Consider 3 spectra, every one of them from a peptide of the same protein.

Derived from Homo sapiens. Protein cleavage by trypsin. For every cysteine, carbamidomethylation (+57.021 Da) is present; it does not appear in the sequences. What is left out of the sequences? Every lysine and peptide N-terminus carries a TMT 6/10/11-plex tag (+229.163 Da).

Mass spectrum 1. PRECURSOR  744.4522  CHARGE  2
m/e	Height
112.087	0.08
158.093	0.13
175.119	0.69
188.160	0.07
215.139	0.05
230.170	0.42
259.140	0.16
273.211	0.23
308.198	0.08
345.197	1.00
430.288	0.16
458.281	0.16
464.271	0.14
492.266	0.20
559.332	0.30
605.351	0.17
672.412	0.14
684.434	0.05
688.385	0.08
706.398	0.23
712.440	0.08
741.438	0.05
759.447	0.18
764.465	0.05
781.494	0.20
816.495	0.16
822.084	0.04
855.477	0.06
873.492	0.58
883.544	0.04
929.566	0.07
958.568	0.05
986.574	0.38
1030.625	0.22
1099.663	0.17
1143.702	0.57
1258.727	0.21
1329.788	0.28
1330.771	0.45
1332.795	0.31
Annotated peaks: {"imm. R-NH3": 112.09, "y1-NH3": 158.09, "y1": 175.12, "int LT": 215.14, "whole tag": 230.17, "y2-NH3": 259.14, "b1": 345.20, "a2": 430.29, "b2": 458.28, "b3": 559.33, "b4": 672.41, "y6-NH3": 712.44, "b5-H2O": 741.44, "b5": 759.45, "y7": 816.50, "b6-H2O": 855.48, "b6": 873.49, "b7": 986.57, "y9": 1030.63, "b8": 1099.66, "y10": 1143.70}
Best match: DLTLSNLLLTR, probability 99%

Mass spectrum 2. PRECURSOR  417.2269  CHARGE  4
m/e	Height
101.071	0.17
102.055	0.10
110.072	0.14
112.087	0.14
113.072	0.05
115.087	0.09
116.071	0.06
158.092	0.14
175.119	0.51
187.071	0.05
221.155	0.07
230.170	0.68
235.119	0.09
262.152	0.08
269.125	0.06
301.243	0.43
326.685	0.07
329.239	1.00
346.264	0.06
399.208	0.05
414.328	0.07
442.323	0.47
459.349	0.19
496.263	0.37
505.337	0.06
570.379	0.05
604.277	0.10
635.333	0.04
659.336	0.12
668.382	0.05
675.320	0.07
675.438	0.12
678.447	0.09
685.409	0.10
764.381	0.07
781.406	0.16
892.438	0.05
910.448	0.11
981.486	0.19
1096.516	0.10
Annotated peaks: {"imm. Q": 101.07, "imm. E": 102.06, "imm. H": 110.07, "imm. R-NH3": 112.09, "y1-NH3": 158.09, "y1": 175.12, "int DA": 187.07, "whole tag": 230.17, "int PH": 235.12, "y2": 262.15, "a1": 301.24, "y5++": 326.69, "b1": 329.24, "y3": 399.21, "a2": 414.33, "b2": 442.32, "y4": 496.26, "b3": 570.38, "y10-NH3++": 604.28, "y5-NH3": 635.33, "b4-NH3": 668.38, "b4": 685.41, "y6-NH3": 764.38, "y6": 781.41, "y7-H2O": 892.44, "y7": 910.45, "y8": 981.49, "y9": 1096.52}
Best match: VIQDAEERPHSR, probability 99%

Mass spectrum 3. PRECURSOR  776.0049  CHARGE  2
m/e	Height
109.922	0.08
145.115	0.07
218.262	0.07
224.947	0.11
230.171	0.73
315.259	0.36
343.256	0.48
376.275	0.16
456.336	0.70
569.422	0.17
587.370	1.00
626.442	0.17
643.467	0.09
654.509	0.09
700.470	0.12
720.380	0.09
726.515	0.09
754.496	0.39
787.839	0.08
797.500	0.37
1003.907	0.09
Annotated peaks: {"whole tag": 230.17, "a1": 315.26, "b1": 343.26, "y1": 376.28, "b2": 456.34, "b3": 569.42, "y3": 587.37, "b4": 626.44, "b5": 754.50, "y5": 797.50}
Best match: LLIGQPLPNK, probability 99%

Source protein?
Serine/threonine-protein kinase PLK4 (PLK4, O00444).

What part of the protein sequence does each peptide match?
DLTLSNLLLTR (136-146), LLIGQPLPNK (312-321), VIQDAEERPHSR (360-371).

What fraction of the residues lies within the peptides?
Coverage by residue: 33 of 970 (3%).